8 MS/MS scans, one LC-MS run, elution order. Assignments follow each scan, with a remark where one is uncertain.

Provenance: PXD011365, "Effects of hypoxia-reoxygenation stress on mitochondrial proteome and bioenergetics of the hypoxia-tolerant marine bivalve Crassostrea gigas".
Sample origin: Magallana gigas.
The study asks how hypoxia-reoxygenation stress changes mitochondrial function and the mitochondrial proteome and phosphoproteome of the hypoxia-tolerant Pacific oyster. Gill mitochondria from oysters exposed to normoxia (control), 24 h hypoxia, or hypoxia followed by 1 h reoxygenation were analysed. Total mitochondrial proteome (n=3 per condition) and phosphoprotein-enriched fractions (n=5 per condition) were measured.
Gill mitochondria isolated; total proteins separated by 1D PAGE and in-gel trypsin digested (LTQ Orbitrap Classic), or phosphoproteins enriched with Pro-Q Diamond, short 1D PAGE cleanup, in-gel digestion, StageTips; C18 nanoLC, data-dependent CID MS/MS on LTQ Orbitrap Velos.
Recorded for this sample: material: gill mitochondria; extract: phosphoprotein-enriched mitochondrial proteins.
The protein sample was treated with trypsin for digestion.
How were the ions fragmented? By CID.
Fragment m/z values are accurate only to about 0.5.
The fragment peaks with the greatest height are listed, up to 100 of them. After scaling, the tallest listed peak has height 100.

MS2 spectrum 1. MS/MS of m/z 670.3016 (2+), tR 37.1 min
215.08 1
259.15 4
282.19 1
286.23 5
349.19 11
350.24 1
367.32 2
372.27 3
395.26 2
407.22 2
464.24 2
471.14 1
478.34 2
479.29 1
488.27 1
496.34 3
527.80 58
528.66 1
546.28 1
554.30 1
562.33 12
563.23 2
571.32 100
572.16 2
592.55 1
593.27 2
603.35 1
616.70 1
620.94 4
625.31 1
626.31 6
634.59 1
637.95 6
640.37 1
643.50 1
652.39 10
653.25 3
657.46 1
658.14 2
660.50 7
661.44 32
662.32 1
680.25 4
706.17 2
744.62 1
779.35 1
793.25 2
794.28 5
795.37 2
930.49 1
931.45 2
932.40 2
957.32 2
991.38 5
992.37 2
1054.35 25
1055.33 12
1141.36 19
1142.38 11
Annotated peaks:
286.23 b3
349.19 y2
350.24 y2 iso1
527.80 y8++
562.33 y9-H2O++
571.32 y9++
593.27 y4
620.94 y10++
660.50 b6
661.44 prec-H2O++
680.25 y5
794.28 y6
795.37 y6 iso1
991.38 b9
992.37 b9 iso1
1054.35 y8
1055.33 y8 iso1
1141.36 y9
1142.38 y9 iso1
Suggested sequence: VVSPYNSEDC[Propionamide]R (75%)
Precursor neutral mass: 1338.589 Da

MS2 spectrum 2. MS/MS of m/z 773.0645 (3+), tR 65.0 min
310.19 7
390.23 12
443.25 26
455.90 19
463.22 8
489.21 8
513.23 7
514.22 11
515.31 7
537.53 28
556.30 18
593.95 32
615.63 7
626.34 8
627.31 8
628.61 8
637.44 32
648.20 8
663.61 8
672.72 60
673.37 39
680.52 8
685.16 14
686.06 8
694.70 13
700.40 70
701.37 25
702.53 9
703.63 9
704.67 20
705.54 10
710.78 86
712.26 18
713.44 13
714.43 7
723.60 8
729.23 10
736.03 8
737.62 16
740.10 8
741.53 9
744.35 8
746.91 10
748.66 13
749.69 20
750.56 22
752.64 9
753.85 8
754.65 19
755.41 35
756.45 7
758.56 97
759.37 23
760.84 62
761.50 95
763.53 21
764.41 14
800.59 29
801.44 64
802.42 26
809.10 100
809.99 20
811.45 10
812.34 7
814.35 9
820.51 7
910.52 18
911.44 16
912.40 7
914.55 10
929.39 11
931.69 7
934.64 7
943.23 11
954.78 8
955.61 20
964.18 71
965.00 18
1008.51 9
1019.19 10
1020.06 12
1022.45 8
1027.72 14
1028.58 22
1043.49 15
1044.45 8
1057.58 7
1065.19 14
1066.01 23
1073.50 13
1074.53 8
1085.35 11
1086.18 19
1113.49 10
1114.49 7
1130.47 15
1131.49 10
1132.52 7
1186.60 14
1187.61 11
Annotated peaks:
390.23 y3
455.90 b9++
489.21 y4
537.53 b10++
593.95 b11++
637.44 b12++
680.52 b7
700.40 y6
701.37 y6 iso1
744.35 y13-H2O++
758.56 b14++
801.44 y7
802.42 y7 iso1
809.10 b15++
811.45 b8
812.34 b8 iso1
910.52 b9
914.55 b17++
929.39 y8
964.18 b18++
1043.49 y9
1044.45 y9 iso1
1073.50 b10
1074.53 b10 iso1
1130.47 y10
1131.49 y10 iso1
1186.60 b11
1187.61 b11 iso1
Suggested sequence: AAVRPGQMVYISNQTPNVQDK via the M+1 peak (99%)
Theoretical neutral mass: 2315.1692 Da; Intensity explained: 39%; Precursor neutral mass: 2316.172 Da (M+1 peak)

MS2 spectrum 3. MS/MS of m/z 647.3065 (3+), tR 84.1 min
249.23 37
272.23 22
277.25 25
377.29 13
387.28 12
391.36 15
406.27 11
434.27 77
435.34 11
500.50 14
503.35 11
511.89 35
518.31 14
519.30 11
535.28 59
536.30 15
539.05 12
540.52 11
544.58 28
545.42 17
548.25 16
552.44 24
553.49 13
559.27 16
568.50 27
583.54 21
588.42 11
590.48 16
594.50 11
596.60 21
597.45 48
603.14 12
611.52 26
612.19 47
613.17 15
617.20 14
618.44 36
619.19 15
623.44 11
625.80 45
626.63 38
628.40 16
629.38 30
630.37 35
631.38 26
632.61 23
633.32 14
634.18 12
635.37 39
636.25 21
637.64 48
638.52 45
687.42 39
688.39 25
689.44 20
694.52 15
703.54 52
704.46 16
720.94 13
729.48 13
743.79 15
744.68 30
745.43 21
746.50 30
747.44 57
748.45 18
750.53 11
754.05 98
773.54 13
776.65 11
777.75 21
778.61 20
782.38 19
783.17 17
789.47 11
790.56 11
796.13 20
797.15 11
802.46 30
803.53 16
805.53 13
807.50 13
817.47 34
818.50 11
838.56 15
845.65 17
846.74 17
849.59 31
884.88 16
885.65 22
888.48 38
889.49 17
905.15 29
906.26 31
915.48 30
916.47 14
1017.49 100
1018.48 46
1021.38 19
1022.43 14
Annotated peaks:
249.23 a2
272.23 y2-H2O
277.25 b2
377.29 y3 or a3
387.28 b3-H2O
434.27 y4
435.34 y4 iso1
535.28 y5
536.30 y5 iso1
597.45 b10++
635.37 b5
636.25 b5 iso1
703.54 b12++
729.48 y7-H2O
747.44 y7
748.45 y7 iso1
754.05 b13++
782.38 b14++
Suggested sequence: FEKDDDVGC[Propionamide]IVLTGSDR (90%)
Theoretical neutral mass: 1938.8993 Da; Intensity explained: 26%; Precursor neutral mass: 1938.898 Da

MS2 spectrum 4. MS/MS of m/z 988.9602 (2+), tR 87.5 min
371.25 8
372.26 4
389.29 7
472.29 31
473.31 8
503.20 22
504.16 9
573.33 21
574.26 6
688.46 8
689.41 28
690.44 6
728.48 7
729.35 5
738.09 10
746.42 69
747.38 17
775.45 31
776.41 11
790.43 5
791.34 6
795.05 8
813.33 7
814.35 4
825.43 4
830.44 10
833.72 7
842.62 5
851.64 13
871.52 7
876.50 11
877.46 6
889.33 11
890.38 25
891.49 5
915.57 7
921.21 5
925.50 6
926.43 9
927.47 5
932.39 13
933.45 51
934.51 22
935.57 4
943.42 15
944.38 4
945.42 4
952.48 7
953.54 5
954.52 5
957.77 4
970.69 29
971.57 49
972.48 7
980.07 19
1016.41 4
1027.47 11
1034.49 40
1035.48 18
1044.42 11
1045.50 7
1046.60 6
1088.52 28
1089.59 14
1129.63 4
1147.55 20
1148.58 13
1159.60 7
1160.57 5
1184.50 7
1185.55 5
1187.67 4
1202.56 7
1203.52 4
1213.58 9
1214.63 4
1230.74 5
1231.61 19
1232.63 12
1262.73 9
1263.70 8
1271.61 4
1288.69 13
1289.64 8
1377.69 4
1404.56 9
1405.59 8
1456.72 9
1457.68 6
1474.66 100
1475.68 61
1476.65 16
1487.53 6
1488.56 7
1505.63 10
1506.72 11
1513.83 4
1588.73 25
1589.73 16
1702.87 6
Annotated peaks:
371.25 b3-H2O
389.29 b3
472.29 y4
473.31 y4 iso1
503.20 b4
504.16 b4 iso1
573.33 y5
688.46 y6
689.41 y13++
738.09 y14++
775.45 y7
776.41 y7 iso1
795.05 y15++
813.33 b7-NH3
814.35 b7-NH3 iso1
830.44 b7
851.64 y16++
876.50 y8
877.46 y8 iso1
925.50 b8-H2O
926.43 b8-NH3
927.47 b8-NH3 iso1
933.45 y9
934.51 y9 iso1
943.42 b8
944.38 b8 iso1
980.07 prec-H2O++
1027.47 b9-NH3
1034.49 y10
1035.48 y10 iso1
1044.42 b9
1045.50 b9 iso1
1129.63 y11-H2O
1147.55 y11
1148.58 y11 iso1
1184.50 b11-H2O
1202.56 b11
1203.52 b11 iso1
1262.73 y12
1263.70 y12 iso1
1271.61 b12-H2O
1377.69 y13
1404.56 b13
1405.59 b13 iso1
1456.72 y14-H2O
1474.66 y14
1475.68 y14 iso1
1487.53 b14-H2O
1488.56 b14-NH3
1505.63 b14
1506.72 b14 iso1
1588.73 y15
1589.73 y15 iso1
Suggested sequence: C[Propionamide]TLNPDDLTGTSDTPISR (70%)
Precursor neutral mass: 1975.906 Da

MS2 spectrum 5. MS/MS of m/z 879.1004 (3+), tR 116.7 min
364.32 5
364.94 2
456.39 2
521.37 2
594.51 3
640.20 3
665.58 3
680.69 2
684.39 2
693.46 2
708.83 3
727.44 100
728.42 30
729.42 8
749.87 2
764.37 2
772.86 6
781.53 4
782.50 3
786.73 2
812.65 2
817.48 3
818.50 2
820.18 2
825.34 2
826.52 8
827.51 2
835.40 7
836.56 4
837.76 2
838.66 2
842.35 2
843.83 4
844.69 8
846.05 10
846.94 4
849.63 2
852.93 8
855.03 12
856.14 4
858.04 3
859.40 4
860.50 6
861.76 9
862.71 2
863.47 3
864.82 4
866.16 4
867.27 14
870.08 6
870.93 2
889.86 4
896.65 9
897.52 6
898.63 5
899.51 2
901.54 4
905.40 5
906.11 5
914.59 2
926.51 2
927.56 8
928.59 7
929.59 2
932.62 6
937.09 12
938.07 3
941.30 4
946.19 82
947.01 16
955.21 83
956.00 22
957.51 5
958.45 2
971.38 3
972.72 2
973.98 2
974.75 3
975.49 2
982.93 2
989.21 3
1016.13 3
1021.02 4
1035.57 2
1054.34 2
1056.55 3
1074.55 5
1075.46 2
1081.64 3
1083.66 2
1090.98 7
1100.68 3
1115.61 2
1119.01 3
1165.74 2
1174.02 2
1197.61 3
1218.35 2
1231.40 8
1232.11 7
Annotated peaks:
456.39 y4
727.44 y6
728.42 y6 iso1
817.48 b8-H2O
826.52 y7
827.51 y7 iso1
835.40 b8
836.56 b8 iso1
846.05 b15-H2O++
855.03 b15++
896.65 b16-H2O++
927.56 y8
932.62 b9
946.19 b17-H2O++
955.21 b17++
957.51 y16++
1074.55 y9
1075.46 y9 iso1
Suggested sequence: EIVGHGEIPYYTDSFTVPC[Propionamide]PAIR (70%)
Precursor neutral mass: 2634.279 Da

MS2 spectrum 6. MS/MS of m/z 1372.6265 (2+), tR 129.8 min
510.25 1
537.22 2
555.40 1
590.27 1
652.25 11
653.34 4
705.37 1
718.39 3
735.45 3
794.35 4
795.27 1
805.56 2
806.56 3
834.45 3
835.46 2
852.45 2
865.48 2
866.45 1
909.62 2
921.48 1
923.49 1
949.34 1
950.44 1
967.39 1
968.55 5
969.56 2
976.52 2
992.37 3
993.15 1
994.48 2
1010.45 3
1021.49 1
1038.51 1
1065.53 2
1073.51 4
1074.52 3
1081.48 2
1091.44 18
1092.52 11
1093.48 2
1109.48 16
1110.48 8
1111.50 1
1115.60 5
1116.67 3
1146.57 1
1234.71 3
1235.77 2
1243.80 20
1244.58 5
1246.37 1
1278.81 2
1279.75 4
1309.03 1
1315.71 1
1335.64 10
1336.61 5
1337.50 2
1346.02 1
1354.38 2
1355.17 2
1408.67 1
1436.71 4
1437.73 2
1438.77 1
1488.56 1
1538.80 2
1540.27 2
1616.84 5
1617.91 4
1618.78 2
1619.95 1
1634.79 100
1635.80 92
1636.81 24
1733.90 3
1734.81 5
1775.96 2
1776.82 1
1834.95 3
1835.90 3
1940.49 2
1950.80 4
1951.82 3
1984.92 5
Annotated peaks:
718.39 y7
794.35 b7
795.27 b7 iso1
805.56 y8
968.55 y9
969.56 y9 iso1
992.37 b9-H2O
1010.45 b9
1091.44 b10-H2O
1092.52 b10-H2O iso1
1109.48 b10
1110.48 b10 iso1
1115.60 y10
1116.67 y10 iso1
1234.71 y22-H2O++
1243.80 y22++
1335.64 y12
1336.61 y12 iso1
1408.67 b13
1436.71 y13
1437.73 y13 iso1
1616.84 y15-H2O
1617.91 y15-H2O iso1
1634.79 y15
1635.80 y15 iso1
1733.90 y16
1834.95 y17
1835.90 y17 iso1
Suggested sequence: DAAPEFYDTVPTTGYFYSGANTEVK via the M+1 peak (99%)
Theoretical neutral mass: 2742.2337 Da; Intensity explained: 70%; Precursor neutral mass: 2743.238 Da (M+1 peak)

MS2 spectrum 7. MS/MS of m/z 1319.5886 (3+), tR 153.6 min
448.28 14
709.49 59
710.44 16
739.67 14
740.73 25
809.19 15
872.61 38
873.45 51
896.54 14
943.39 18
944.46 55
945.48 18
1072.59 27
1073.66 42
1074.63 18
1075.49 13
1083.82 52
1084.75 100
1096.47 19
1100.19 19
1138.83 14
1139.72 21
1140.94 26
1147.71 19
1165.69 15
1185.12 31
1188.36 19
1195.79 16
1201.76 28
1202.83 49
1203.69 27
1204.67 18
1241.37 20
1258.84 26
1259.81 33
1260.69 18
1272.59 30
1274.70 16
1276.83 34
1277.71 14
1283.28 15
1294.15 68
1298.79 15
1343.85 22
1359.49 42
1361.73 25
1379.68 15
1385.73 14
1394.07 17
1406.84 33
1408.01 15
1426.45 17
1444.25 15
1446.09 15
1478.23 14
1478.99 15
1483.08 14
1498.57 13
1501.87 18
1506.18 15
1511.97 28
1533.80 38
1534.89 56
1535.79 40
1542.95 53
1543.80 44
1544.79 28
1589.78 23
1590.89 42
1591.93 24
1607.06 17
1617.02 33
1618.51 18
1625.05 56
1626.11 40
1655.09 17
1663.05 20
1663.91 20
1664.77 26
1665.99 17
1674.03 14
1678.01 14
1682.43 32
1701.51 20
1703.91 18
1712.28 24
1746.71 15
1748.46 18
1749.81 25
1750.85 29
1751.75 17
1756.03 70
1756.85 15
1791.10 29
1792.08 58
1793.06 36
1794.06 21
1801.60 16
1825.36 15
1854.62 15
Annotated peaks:
944.46 b17++
1083.82 y19++
1140.94 y20++
1147.71 b21++
1276.83 y23++
1283.28 b23-H2O++
1406.84 y25++
1511.97 y27++
1589.78 b14 or y28++
1617.02 b29++
1748.46 b31++
1792.08 b32++
Suggested sequence: DMAAFNERPIIFALSNPTSMSEC[Carbamidomethyl]SAEEAYN[Deamidated]FSEAR (35%)
Precursor neutral mass: 3955.744 Da

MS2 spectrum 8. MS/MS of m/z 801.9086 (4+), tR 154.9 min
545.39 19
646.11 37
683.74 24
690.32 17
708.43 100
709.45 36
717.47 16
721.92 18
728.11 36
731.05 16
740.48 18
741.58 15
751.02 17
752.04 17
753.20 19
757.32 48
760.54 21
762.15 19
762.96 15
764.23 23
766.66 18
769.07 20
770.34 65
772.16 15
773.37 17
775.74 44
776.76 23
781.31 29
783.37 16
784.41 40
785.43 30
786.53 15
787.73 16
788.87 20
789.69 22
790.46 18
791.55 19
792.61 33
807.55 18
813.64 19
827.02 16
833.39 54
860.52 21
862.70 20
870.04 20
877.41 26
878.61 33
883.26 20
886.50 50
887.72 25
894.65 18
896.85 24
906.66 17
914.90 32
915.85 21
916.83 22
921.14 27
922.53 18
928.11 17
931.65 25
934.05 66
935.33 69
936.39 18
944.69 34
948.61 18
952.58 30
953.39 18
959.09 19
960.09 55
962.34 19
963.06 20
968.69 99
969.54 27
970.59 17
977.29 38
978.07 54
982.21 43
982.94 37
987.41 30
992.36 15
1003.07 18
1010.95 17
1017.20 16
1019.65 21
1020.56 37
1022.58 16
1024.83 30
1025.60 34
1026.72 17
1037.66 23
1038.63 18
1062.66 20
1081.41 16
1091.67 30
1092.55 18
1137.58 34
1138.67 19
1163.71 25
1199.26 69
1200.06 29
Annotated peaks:
545.39 y5
708.43 y6
709.45 y6 iso1
757.32 b20+++
807.55 y7
878.61 y8
934.05 b16++
935.33 y9
936.39 y9 iso1
1022.58 y10
1081.41 b9
1091.67 b19++
1137.58 y11
1138.67 y11 iso1
1163.71 b21++
1199.26 b22++
Suggested sequence: LADLMDEHREELATLESIDSGAVYTLALK via the M+1 peak (99%)
Theoretical neutral mass: 3202.6068 Da; Intensity explained: 22%; Precursor neutral mass: 3203.605 Da (M+1 peak)